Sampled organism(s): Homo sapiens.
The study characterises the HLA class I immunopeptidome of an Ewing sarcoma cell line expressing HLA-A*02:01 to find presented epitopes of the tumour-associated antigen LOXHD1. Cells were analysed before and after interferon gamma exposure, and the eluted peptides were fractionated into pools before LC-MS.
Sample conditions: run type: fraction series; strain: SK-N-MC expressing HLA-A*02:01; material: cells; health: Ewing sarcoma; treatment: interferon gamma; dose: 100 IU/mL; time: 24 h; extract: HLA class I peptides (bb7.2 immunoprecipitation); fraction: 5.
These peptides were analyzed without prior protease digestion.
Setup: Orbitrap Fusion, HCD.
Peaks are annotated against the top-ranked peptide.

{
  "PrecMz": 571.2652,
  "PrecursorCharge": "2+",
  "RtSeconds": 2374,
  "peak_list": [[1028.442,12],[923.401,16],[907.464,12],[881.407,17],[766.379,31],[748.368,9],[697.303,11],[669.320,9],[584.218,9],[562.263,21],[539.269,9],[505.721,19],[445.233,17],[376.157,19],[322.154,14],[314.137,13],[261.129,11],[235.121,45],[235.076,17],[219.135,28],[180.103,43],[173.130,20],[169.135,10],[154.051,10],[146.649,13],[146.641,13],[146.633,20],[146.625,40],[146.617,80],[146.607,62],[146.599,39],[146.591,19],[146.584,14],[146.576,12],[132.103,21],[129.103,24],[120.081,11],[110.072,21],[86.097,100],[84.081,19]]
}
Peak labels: 86.097 = L/I immonium; 766.379 = y7; 219.135 = y2; 132.103 = y1; 562.263 = precursor-H2O++; 110.072 = H immonium; 505.721 = b9++; 376.157 = b3; 881.407 = y8; 445.233 = y4; 923.401 = b8; 322.154 = internal PHS; 314.137 = internal SPE; 1028.442 = y9; 261.129 = b2; 697.303 = b6; 669.320 = y6; 748.368 = y7-H2O; 539.269 = precursor-CH4SO++
Proposed sequence: IM(ox)DPHSPESL
Match confidence: 99%
Close rivals: nothing close
Modifications: oxidation on M2
Monoisotopic mass: 1140.5121 Da
Error: +3.3 ppm
Explained intensity: 43%
Cleavages seen: 7 of 9
Protein's organism: Homo sapiens
Measured neutral mass: 1140.516 Da
Order not shown by the fragments: H5-S6, P7-E8